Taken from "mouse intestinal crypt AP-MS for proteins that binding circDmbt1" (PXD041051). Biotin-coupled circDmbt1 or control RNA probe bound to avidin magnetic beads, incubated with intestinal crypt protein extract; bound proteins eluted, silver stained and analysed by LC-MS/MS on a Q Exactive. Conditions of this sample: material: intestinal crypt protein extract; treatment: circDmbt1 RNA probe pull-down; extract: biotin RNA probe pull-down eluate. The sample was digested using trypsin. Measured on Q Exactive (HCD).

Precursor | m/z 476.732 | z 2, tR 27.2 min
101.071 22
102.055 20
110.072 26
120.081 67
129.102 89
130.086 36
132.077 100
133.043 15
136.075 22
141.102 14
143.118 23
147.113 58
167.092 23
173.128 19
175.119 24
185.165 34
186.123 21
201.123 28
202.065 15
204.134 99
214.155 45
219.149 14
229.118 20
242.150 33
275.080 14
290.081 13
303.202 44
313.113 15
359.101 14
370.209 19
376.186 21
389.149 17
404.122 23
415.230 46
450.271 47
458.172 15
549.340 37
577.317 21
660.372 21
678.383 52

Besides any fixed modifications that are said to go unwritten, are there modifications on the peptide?
Yes, the peptide bears carbamidomethylation on the N-terminus and carbamidomethylation on C2.

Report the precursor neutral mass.
Neutral mass = 2 × (m/z − 1.00728) = 951.449 Da.

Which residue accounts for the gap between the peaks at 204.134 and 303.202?
The residue mass of valine (V) is 99.068, which matches the gap of 99.068.

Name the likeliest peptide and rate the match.
(cam)-GC(cam)EVFVGK - probable, 90%

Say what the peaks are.
imm E (102.055), imm F (120.081), y1-H2O (129.102), y1-NH3 (130.086), imm C(cam) (133.043), y1 (147.113), y2-H2O (186.123), y2 (204.134), b2 (275.080), y3 (303.202), int. EVF (376.186), int. C(cam)EV (389.149), b3 (404.122), y4 (450.271), y5 (549.340), y6-H2O (660.372), y6 (678.383)

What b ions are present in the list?
b2 and b3.

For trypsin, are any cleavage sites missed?
None.

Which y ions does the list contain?
y1, y2, y3, y4, y5 and y6.